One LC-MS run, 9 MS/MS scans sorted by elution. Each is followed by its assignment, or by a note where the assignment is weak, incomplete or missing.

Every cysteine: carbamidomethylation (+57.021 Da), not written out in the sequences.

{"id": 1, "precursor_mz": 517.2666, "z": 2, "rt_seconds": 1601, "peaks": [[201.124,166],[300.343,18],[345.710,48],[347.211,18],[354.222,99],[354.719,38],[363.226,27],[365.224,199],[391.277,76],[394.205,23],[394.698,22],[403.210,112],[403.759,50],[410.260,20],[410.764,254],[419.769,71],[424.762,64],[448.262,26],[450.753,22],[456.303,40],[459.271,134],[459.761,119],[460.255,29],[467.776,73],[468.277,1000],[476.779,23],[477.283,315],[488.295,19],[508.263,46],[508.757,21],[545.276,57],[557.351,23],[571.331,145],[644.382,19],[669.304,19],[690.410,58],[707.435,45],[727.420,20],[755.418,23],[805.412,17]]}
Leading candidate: DIPR(+6)T(ph)PSR(+6)
P(correct): 99%
Molecular formula: C27[13C]12H69N14O16P
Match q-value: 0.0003
Protein match: Serine/arginine repetitive matrix protein 2 (SRRM2, Q9UQ35)
Taxon: Homo sapiens
What each peak is: 365.224 (y3), 805.412 (y6), 403.210 (y6^2), 488.295 (b4), 669.304 (b5), 347.211 (y3-H2O), 448.262 (y4-H3PO4), 707.435 (y6-H3PO4), 354.222 (y6-H3PO4^2), 394.205 (y6-H2O^2), 394.698 (y6-NH3^2), 410.764 (y7-H3PO4^2), 571.331 (b5-H3PO4), 755.418 (b7-H3PO4), 201.124 (a2), 468.277 (precursor-H3PO4^2), 508.263 (precursor-H2O^2), 508.757 (precursor-NH3^2)

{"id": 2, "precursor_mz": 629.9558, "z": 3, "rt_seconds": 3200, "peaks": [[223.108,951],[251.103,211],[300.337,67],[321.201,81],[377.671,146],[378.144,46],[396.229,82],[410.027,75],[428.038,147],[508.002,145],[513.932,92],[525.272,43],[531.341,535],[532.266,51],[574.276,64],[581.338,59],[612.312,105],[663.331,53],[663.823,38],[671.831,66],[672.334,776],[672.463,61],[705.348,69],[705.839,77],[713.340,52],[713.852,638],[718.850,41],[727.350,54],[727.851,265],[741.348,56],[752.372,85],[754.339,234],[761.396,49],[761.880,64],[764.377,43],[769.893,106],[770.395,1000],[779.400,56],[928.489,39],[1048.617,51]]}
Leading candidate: SYLT(ph)PVR(+6)DEESESQR(+6)
P(correct): 99%
Molecular formula: C62[13C]12H119N22O33P
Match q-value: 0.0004
Protein match: Protein phosphatase 1 regulatory subunit 12A (PPP1R12A, O14974)
Taxon: Homo sapiens
What each peak is: 396.229 (y3), 525.272 (y4), 612.312 (y5), 741.348 (y6), 574.276 (y9^2), 672.334 (y11^2), 251.103 (b2), 663.331 (y11-H2O^2), 663.823 (y11-NH3^2), 713.852 (y12-H3PO4^2), 770.395 (y13-H3PO4^2), 223.108 (a2), 378.144 (int T(ph)PV)

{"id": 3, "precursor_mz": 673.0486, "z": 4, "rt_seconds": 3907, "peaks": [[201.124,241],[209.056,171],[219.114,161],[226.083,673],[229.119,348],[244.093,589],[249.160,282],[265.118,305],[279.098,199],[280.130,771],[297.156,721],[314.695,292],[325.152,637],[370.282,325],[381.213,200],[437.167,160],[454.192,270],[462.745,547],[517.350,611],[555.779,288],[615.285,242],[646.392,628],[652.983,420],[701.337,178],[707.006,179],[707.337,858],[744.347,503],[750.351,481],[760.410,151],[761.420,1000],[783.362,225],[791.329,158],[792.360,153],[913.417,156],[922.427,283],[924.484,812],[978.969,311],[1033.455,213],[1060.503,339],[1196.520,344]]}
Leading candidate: ENVEYIER(+6)EES(ph)DGEYDEFGR(+6)K(+4)
P(correct): 99%
Molecular formula: C98[13C]12H158[2H]4N29O47P
Protein match: Zinc finger Ran-binding domain-containing protein 2 (ZRANB2, O95218)
Taxon: Homo sapiens
What each peak is: 370.282 (y3), 517.350 (y4), 646.392 (y5), 761.420 (y6), 381.213 (y6^2), 924.484 (y7), 462.745 (y7^2), 555.779 (y9^2), 244.093 (b2), 314.695 (y5-H2O^2), 922.427 (y15-H3PO4^2), 978.969 (y16-H3PO4^2), 1060.503 (y17-H3PO4^2), 226.083 (b2-H2O), 325.152 (b3-H2O), 454.192 (b4-H2O), 201.124 (int VE-CO), 229.119 (int VE), 279.098 (int YD)

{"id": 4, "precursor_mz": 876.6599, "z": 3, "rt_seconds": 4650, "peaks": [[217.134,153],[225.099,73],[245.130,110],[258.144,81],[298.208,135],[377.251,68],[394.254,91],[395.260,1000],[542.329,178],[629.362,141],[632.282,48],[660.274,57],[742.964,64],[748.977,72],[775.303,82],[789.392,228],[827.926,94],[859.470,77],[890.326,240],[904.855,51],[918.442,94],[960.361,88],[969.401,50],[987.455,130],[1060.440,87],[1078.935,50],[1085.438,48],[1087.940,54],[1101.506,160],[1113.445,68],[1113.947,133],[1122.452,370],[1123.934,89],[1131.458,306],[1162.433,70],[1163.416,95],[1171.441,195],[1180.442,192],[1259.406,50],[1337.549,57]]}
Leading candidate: AVSGYQSHDDS(ph)SDNS(ph)ECSFPFK(+4)
P(correct): 55%
Alternatives: AVSGYQSHDDSS(ph)DNS(ph)ECSFPFK(+4) (35%)
These differ only in where the modification sits.
Protein match: Zinc finger MYM-type protein 2 (ZMYM2, Q9UBW7)
Taxon: Homo sapiens
What each peak is, assuming the first: 298.208 (y2), 395.260 (y3), 542.329 (y4), 629.362 (y5), 789.392 (y6), 918.442 (y7), 1085.438 (y8), 258.144 (b3), 1060.440 (b10), 377.251 (y3-H2O), 987.455 (y8-H3PO4), 1101.506 (y9-H3PO4), 1180.442 (y20-H3PO4^2), 217.134 (int FP-CO), 225.099 (int SH), 245.130 (int FP)

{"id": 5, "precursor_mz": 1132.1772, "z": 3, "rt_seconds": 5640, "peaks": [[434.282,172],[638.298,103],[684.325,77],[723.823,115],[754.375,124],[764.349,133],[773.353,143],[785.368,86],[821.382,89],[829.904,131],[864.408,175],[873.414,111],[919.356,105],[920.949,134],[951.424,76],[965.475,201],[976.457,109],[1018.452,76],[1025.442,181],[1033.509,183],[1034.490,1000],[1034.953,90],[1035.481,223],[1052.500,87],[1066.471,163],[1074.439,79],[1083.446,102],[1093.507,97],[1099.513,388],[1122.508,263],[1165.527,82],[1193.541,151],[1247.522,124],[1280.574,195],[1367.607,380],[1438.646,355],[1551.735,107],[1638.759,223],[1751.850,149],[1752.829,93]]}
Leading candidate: SGS(ph)FR(+6)DPTDDVHGSVLSLASSASSTYSSAEER(+6)
P(correct): 45%
Alternatives: S(ph)GSFR(+6)DPTDDVHGSVLSLASSASSTYSSAEER(+6) (40%)
These differ only in where the modification sits.
Protein match: Neuron navigator 1 (NAV1, Q8NEY1)
Taxon: Homo sapiens
What each peak is, assuming the first: 684.325 (y6), 1035.481 (y9), 1122.508 (y10), 1193.541 (y11), 1280.574 (y12), 1367.607 (y13), 1438.646 (y14), 1551.735 (y15), 1638.759 (y16), 1751.850 (y17), 1018.452 (y9-NH3), 638.298 (b6-H3PO4), 951.424 (b9-H3PO4), 1066.471 (b10-H3PO4), 1165.527 (b11-H3PO4), 723.823 (b14-H3PO4^2), 773.353 (b15-H3PO4^2), 829.904 (b16-H3PO4^2), 873.414 (b17-H3PO4^2), 965.475 (b19-H3PO4^2), 1052.500 (b21-H3PO4^2), 1099.513 (precursor-H3PO4^3)

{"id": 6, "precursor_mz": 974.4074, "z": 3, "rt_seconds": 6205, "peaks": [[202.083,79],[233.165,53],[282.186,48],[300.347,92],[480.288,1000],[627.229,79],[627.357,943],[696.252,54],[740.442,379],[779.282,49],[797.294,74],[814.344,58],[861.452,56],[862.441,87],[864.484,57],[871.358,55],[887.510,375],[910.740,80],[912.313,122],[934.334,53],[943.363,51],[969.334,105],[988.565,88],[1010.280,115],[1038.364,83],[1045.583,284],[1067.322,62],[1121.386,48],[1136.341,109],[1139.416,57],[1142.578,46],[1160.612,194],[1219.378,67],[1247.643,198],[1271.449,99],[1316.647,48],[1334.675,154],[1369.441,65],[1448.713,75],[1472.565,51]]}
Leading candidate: QGS(ph)R(+6)ES(ph)TDGSTNSNSSDGTFIFPTTR(+6)
P(correct): 25%
Alternatives: QGS(ph)R(+6)EST(ph)DGSTNSNSSDGTFIFPTTR(+6) (15%); QGS(ph)R(+6)ESTDGS(ph)TNSNSSDGTFIFPTTR(+6) (10%); QGSR(+6)ES(ph)T(ph)DGSTNSNSSDGTFIFPTTR(+6) (10%)
These differ only in where the modification sits.
What each peak is, assuming the first: 282.186 (y2), 480.288 (y4), 627.357 (y5), 740.442 (y6), 887.510 (y7), 988.565 (y8), 1045.583 (y9), 1160.612 (y10), 1247.643 (y11), 1334.675 (y12), 1448.713 (y13), 1316.647 (y12-H2O), 627.229 (b5-NH3), 1067.322 (b9-NH3), 1369.441 (b12-NH3), 1139.416 (b21-NH3^2), 202.083 (int NS)

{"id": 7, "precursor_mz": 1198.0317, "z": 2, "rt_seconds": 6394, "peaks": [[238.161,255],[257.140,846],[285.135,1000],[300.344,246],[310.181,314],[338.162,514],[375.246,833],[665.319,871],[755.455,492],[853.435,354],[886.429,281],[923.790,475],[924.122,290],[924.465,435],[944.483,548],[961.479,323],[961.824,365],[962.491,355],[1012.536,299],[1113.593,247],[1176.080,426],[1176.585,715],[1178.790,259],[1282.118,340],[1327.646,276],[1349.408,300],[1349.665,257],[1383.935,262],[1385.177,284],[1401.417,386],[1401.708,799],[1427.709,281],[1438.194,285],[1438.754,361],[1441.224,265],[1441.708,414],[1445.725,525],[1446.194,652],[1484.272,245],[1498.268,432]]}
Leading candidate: TDVSNFDEEFTGEAPTLS(ph)PPR(+6)
P(correct): 85%
Alternatives: TDVSNFDEEFTGEAPT(ph)LSPPR(+6) (5%)
These differ only in where the modification sits.
Molecular formula: C94[13C]6H150N25O41P
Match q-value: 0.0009
Protein match: Serine/threonine-protein kinase N1 (PKN1, Q16512)
Taxon: Homo sapiens
What each peak is, assuming the first: 375.246 (y3), 853.435 (y7), 924.465 (y8), 755.455 (y7-H3PO4), 1012.536 (y10-H3PO4), 1113.593 (y11-H3PO4)

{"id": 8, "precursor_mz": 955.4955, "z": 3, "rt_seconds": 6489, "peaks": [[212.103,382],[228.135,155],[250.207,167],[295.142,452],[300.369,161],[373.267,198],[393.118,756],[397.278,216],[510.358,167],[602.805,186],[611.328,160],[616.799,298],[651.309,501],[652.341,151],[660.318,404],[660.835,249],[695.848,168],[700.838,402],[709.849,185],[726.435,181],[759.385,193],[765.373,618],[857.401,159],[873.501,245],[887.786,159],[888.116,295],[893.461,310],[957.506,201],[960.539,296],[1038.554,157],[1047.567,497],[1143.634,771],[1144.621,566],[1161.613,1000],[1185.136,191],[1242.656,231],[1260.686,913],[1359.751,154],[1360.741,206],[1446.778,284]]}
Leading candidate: SVPNT(ph)PLR(+6)PNQQSVVNSSFSELFVK(+4)
P(correct): 70%
Alternatives: S(ph)VPNTPLR(+6)PNQQSVVNSSFSELFVK(+4) (25%)
These differ only in where the modification sits.
Protein match: Thyroid receptor-interacting protein 11 (TRIP11, Q15643)
Taxon: Homo sapiens
What each peak is, assuming the first: 250.207 (y2), 397.278 (y3), 510.358 (y4), 726.435 (y6), 873.501 (y7), 960.539 (y8), 1047.567 (y9), 1161.613 (y10), 1260.686 (y11), 1359.751 (y12), 1446.778 (y13), 957.506 (y17^2), 1038.554 (y18^2), 1143.634 (y20^2), 893.461 (y23^3), 709.849 (b12^2), 1242.656 (y11-H2O), 1185.136 (y21-H3PO4^2), 700.838 (b12-H2O^2), 212.103 (int PN), 373.267 (int PLR(+6)), 393.118 (int PNT(ph)), 765.373 (int PNT(ph)PLR(+6))

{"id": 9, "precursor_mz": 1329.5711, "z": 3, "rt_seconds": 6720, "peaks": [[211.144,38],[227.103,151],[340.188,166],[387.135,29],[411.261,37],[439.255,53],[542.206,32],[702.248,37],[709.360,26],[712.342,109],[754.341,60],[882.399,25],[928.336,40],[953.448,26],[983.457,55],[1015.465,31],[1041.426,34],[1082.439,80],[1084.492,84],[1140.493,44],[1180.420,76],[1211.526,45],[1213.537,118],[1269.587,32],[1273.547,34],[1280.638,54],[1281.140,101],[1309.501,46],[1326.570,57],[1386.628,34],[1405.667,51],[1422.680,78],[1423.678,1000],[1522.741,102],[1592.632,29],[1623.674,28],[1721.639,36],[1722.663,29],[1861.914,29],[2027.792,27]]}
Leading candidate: MLPAVGS(ph)ADEEEDPAEEDCPELVPIETTQSEEEEK(+4)
P(correct): 90%
Molecular formula: C161H249[2H]4N38O73PS2
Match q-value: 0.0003
Protein match: Zinc-regulated GTPase metalloprotein activator 1A (ZNG1A, Q9BRT8)
Taxon: Homo sapiens
What each peak is: 754.341 (y6), 882.399 (y7), 983.457 (y8), 1084.492 (y9), 1213.537 (y10), 1423.678 (y12), 712.342 (y12^2), 1522.741 (y13), 1861.914 (y16), 1309.501 (b12), 1592.632 (b15), 1721.639 (b16), 1405.667 (y12-H2O), 709.360 (b8-H3PO4), 953.448 (b10-H3PO4), 1211.526 (b12-H3PO4), 1326.570 (b13-H3PO4), 1623.674 (b16-H3PO4), 2027.792 (b19-H3PO4), 211.144 (int LP), 227.103 (int PE), 340.188 (int PEL), 387.135 (int CPE), 439.255 (int PELV), 542.206 (int PAEED)

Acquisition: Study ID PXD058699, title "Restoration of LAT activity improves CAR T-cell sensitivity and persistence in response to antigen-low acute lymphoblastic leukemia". The sample comes from Homo sapiens. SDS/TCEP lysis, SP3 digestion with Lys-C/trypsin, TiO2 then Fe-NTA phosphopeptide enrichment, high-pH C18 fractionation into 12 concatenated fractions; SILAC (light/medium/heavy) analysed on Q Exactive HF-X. Conditions of this sample: strain: Jurkat (CD22BBz CAR clone) co-incubated with NALM6; material: cells; time: 15 min co-incubation; extract: phosphopeptides (TiO2 and Fe-NTA enrichment); fraction: high pH fraction 11. The digesting enzyme was trypsin. Data were collected with HCD fragmentation on Q Exactive HF-X.